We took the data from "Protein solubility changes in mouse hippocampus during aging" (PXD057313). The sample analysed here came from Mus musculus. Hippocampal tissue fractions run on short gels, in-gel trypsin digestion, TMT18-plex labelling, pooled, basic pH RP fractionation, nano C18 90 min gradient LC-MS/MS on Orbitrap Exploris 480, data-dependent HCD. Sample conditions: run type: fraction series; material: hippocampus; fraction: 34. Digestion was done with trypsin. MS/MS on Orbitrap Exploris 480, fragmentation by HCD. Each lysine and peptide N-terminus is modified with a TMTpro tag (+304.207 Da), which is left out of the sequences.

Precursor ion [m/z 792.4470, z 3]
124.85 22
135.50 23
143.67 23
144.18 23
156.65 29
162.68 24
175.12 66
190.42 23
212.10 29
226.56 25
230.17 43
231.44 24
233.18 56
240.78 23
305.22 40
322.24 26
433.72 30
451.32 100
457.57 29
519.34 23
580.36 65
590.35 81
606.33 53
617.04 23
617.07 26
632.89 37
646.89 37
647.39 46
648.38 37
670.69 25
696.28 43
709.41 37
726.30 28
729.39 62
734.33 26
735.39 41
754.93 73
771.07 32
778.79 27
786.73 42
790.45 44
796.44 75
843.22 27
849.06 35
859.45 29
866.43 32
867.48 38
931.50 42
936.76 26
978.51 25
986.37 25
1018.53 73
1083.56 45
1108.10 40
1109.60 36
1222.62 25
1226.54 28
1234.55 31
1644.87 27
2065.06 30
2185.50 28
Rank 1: KEPSEISEASEEK
Probability: 99%
Modifications: only the fixed ones | Elemental formula: C84[13C]21H174N18[15N]6O36 | Theoretical neutral mass: 2374.3049 Da | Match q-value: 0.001 | Order taken from the database: K1-E5, S7-E8
Peak annotations: 305.22 [cleaved tag] | 451.32 [y1] | 580.36 [y2] | 590.35 [b5^2] | 646.89 [b6^2] | 647.39 [b6^2 isotope] | 709.41 [y3] | 754.93 [b8^2] | 790.45 [b9^2] | 796.44 [y4] | 867.48 [y5] | 978.51 [y6-H2O] | 1083.56 [y7]